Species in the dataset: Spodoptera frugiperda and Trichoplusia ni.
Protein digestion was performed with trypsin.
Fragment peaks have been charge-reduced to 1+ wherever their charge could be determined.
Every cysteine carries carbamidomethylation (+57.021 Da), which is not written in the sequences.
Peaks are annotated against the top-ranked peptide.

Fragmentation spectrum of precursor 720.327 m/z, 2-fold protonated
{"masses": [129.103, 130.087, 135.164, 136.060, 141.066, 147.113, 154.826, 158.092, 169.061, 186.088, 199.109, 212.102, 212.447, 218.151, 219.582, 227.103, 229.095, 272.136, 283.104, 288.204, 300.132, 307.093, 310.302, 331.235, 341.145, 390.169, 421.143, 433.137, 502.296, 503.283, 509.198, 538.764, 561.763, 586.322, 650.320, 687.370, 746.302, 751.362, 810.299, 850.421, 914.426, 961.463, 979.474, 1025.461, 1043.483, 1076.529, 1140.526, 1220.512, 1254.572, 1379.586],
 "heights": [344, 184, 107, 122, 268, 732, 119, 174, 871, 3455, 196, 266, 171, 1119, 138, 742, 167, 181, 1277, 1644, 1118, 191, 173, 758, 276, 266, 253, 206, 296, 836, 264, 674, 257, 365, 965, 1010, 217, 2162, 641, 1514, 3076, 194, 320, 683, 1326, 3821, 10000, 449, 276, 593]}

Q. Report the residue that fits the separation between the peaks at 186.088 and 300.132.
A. A gap of 114.044 fits asparagine (N), residue mass 114.043.

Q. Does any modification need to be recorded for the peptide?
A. Yes. To report: oxidation on M8.

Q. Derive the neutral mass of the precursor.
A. Subtract 1.00728 from the m/z and multiply the result by 2: 1438.639 Da.

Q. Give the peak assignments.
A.
147.113	y1
218.151	y2
331.235	y3
503.283	y5
650.320	y6
751.362	y7
914.426	y8
1043.483	y9
1140.526	y10
1254.572	y11
186.088	b2
300.132	b3
129.103	y1-18
130.087	y1-17
586.322	y6-64
687.370	y7-64
979.474	y9-64
1025.461	y9-18
1076.529	y10-64
561.763	y10-18(2+)
169.061	b2-17
283.104	b3-17
509.198	b5-17
158.092	a2
272.136	a3
199.109	int PE-28
212.102	int NP
227.103	int PE
229.095	int NN
341.145	int NPE
390.169	int PEY
421.143	int TM[+15.9949]GD

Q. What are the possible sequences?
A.
1. ANNPEYTM[+15.9949]GDIAK 0.99

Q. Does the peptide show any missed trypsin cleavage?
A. No missed sites.